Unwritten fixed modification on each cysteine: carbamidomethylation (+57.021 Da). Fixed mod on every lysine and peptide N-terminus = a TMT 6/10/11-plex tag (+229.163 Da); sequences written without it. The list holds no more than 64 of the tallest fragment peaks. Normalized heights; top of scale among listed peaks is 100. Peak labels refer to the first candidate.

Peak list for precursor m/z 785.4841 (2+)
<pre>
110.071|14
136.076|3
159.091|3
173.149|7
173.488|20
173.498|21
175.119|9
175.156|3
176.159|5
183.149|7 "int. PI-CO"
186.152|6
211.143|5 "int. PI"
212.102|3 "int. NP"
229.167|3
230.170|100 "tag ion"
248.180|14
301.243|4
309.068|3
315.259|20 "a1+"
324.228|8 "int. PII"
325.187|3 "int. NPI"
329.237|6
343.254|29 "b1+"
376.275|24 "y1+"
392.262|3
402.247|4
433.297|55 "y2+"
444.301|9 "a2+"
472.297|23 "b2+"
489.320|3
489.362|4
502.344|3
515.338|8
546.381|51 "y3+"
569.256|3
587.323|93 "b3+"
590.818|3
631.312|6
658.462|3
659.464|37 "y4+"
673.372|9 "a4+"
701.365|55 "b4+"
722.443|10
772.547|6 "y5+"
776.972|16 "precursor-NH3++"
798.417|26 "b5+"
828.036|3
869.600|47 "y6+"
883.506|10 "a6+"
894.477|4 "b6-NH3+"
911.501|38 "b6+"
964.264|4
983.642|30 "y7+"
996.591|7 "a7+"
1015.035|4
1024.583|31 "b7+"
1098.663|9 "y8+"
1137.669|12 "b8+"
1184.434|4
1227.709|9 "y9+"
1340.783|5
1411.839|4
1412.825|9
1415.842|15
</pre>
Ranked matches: {"LEDNPIILGK": "99%"}
Error: -0.4 ppm
Matched intensity: 78%
Cleavages seen: 9 of 9
Species: Sus scrofa

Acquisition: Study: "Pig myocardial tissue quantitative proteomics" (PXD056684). This sample is of Sus scrofa domesticus origin. Sample conditions: strain: Large White; material: myocardial tissue. The enzyme used for digestion was trypsin. Measured on Orbitrap Fusion (HCD).